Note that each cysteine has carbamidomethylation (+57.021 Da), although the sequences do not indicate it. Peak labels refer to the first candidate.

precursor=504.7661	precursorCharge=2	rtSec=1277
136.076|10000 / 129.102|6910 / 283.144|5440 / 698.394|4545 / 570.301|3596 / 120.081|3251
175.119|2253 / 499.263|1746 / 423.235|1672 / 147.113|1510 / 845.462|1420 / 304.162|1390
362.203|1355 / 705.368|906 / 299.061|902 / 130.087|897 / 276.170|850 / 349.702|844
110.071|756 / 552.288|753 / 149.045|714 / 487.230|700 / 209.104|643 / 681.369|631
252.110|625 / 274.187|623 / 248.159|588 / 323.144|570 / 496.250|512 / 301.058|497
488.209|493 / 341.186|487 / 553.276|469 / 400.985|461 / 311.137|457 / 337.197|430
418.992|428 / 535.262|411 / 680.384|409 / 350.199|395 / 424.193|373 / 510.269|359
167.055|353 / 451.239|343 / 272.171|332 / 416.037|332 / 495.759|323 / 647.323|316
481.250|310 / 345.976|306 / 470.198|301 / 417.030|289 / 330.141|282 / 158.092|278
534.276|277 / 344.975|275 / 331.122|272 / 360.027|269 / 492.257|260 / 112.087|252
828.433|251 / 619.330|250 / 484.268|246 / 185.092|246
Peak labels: 147.113 [y(1) +K], 248.159 [y(2) +T], 362.203 [y(3) +N], 499.263 [y(4) +H], 570.301 [y(5) +A], 698.394 [y(6) +K], 349.702 [y(6)^2+], 845.462 [y(7) +F], 423.235 [y(7)^2+], 311.137 [b(2) +YF], 510.269 [b(4) +KA], 647.323 [b(5) +H], 129.102 [y(1)-18], 130.087 [y(1)-17], 481.250 [y(4)-18], 552.288 [y(5)-18], 553.276 [y(5)-17], 680.384 [y(6)-18], 681.369 [y(6)-17], 341.186 [y(6)-17^2+], 828.433 [y(7)-17], 492.257 [b(4)-18], 283.144 [a(2)], 495.759 [p-18^2+], 496.250 [p-17^2+], 209.104 [int(AH)], 252.110 [int(HN)], 276.170 [int(FK)], 323.144 [int(AHN)], 337.197 [int(KAH)], 424.193 [int(AHNT)], 451.239 [int(KAHN)], 484.268 [int(FKAH)], 110.071 [H immonium], 120.081 [F immonium], 136.076 [Y immonium]
Shortlist:
  YFKAHNTK - 0.99
Modifications: none
Elemental formula: C47H69N13O12
Theoretical neutral mass: 1007.5189 Da
Precursor mass error: -1.2 ppm
Cleavages seen: 7 of 7
Observed mass: 1007.518 Da
Peptide ends: one end was not made by the enzyme

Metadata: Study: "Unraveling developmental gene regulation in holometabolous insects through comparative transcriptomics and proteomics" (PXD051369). The analysed material came from Bombyx mori. Sample conditions: material: whole animal; time: egg, freshly laid (white); stage: egg. For digestion, trypsin was used. Acquired on Orbitrap Exploris 480 with HCD.